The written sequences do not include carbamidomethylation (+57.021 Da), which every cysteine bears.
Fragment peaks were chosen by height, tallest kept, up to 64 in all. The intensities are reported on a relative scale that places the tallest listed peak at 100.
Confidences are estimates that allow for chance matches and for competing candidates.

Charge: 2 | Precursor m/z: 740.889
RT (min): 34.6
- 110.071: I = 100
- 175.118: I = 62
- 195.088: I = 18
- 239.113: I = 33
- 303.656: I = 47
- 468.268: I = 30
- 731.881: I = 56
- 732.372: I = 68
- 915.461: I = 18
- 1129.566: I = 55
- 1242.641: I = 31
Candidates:
- HTLTLQFGDGVHR (confidence 0.90)
Modified residues: none | Chemical formula: C65H101N21O19 | Matched intensity: 87% | Observed mass: 1479.763 Da
Peak identities: Imm-H 110.071; y1+ 175.118; b2+ 239.113; y4+ 468.268; prec-H2O++ 731.881; prec-NH3++ 732.372; y8+ 915.461; y10+ 1129.566; y11+ 1242.641

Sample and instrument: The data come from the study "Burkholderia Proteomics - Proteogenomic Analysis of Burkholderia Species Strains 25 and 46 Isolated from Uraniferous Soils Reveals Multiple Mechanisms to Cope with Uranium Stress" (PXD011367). Source species: Burkholderia sp. H5.7(2011). Conditions of this sample: strain: SRS-46; genome: SAMN08567954; material: cells; treatment: untreated (no uranium); dose: 0 µM uranium; time: 1 day; medium: 4 M medium with 0.04% yeast extract. Proteins were cut into peptides with trypsin. These spectra were measured on Q Exactive.